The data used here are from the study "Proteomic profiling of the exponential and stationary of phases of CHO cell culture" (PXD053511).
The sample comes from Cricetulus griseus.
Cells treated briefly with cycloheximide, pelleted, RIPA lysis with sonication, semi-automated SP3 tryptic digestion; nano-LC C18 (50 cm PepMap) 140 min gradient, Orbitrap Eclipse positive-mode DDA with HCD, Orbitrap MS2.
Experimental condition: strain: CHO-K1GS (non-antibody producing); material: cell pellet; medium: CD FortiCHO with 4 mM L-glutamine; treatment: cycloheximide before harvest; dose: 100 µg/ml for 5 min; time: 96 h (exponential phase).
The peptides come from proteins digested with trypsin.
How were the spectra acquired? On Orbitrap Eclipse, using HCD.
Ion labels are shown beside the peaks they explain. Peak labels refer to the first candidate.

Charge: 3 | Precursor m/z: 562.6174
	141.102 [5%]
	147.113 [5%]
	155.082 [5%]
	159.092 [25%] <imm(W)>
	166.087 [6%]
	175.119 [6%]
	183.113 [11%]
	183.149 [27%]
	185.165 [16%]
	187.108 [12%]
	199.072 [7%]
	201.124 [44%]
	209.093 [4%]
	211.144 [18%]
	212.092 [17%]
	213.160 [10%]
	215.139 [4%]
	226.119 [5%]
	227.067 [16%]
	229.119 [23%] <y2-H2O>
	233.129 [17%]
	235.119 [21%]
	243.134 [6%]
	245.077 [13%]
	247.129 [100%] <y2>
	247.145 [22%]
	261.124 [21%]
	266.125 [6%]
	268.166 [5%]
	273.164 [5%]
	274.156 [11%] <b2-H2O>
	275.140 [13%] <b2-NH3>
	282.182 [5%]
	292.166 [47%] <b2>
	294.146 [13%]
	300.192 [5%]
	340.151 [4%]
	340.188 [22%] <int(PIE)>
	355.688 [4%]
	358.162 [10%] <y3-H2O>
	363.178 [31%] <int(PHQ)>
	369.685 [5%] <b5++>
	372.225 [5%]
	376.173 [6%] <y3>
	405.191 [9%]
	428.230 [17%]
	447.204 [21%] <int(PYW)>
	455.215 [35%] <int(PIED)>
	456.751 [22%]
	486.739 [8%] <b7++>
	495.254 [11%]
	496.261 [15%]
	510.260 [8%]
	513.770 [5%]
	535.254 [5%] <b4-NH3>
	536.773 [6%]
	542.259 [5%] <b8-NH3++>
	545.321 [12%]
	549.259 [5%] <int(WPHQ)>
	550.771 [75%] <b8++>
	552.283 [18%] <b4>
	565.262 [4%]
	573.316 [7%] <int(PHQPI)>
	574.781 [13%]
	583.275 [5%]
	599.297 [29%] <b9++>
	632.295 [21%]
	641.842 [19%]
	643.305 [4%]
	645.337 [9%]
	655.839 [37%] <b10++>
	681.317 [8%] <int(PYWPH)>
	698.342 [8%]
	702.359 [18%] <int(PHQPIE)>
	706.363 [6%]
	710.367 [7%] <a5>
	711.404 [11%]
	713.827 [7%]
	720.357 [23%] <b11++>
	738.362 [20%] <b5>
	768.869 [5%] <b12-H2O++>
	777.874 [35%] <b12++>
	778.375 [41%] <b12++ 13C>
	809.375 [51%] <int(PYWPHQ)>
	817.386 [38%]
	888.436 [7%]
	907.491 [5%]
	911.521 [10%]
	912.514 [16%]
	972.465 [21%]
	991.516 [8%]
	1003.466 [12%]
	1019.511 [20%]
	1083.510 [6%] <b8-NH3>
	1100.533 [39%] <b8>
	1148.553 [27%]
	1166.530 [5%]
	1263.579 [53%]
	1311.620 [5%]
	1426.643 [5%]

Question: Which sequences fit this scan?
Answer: KYPYWPHQPIEDL [99%]

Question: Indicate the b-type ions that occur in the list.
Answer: b2, b4, b5, b7, b8, b9, b10, b11 and b12.